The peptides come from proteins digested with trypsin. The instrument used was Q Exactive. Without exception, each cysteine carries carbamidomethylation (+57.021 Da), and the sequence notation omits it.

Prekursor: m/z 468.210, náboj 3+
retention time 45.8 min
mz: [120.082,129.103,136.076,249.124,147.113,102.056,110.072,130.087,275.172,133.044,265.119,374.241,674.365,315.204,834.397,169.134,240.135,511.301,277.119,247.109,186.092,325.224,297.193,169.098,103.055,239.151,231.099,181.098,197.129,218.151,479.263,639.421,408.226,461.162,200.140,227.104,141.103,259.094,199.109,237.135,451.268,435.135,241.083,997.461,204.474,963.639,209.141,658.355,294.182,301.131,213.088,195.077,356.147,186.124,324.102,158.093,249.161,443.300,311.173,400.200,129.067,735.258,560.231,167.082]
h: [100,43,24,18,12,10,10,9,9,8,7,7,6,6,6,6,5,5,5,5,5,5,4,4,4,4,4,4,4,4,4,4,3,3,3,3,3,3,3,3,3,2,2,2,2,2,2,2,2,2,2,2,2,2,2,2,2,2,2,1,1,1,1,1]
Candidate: FEEYCYHVGAK
Match probability: 99%
Other candidates: none close
Molecular formula: C64H87N15O19S
Calculated monoisotopic mass: 1401.6023 Da
Precursor neutral mass: 1401.608 Da
Order not shown by the fragments: F1-E2
Marked peaks:
Imm-E 102.06
Imm-H 110.07
Imm-F 120.08
GA internal 129.07
y1-18 129.10
y1-17 130.09
Imm-C(cam) 133.04
Imm-Y 136.08
y1 147.11
y2-18 200.14
HV-28 internal 209.14
y2 218.15
EE-28 internal 231.10
HV internal 237.14
EE-18 internal 241.08
a2 249.12
EE internal 259.09
y3 275.17
b2 277.12
YH internal 301.13
YC internal 324.10
y4 374.24
YHV internal 400.20
CYH internal 461.16
y5 511.30
CYHV internal 560.23
y6 674.37
y7 834.40
y8 997.46